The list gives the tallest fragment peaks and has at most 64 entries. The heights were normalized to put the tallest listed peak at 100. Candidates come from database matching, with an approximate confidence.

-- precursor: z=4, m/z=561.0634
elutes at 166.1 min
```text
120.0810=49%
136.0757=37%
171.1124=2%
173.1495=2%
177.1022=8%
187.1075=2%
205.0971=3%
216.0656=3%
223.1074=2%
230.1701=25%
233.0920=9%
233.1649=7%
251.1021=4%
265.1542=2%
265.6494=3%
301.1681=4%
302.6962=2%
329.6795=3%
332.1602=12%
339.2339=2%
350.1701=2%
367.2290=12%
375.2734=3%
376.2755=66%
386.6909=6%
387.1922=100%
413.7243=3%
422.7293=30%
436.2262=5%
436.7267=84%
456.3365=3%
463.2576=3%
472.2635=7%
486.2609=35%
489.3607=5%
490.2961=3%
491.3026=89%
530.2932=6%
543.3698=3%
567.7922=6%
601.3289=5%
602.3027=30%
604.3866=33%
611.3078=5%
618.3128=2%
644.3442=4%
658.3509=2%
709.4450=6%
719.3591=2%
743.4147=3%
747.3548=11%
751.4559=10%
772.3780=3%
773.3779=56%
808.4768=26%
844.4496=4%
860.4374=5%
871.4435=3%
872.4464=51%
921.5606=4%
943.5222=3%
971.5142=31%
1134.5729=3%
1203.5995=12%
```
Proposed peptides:
1. (tmt)-HYAGDVVYSVIGFIDK(tmt) (99%)
Calculated mass: 2240.2247 Da; Matched intensity: 87%; Bonds covered: 15 of 15; Species: Homo sapiens
Peak identities: 387.19 is b5²⁺, 491.30 is y2, 436.73 is b6²⁺, 376.28 is y1, 773.38 is b5, 872.45 is b6, 120.08 is imm. F, 136.08 is imm. Y, 486.26 is b7²⁺, 604.39 is y3, 971.51 is b7, 602.30 is b9-H2O²⁺, 808.48 is y5, 230.17 is tag ion, 1203.60 is b9-H2O, 367.23 is b1, 332.16 is int VYS-H2O, 751.46 is y4, 233.09 is int YS-H2O, 177.10 is int GF-CO, 530.29 is b2, 567.79 is b8²⁺, 601.33 is b3, 611.31 is b9²⁺, 301.17 is b3²⁺, 921.56 is y6, 844.45 is a6, 251.10 is int YS, 205.10 is int GF, 329.68 is b4²⁺, 943.52 is a7, 463.26 is int YSVI, 1134.57 is b8, 265.65 is b2²⁺, 187.11 is int SV, 350.17 is int VYS, 171.11 is int IG, 339.23 is a1, 658.35 is b4, 302.70 is y3²⁺, 223.11 is int YS-CO

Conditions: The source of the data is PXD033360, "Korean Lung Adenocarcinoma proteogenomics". The sample originates from Homo sapiens. Experimental condition: material: lung tissue; clinical group: never-smoker lung adenocarcinoma without EGFR or ALK alteration; extract: tryptic peptides, high-pH reversed-phase fraction, global proteome; fraction: 10. Proteolysis was carried out with trypsin. Spectra were recorded on Q Exactive using HCD fragmentation.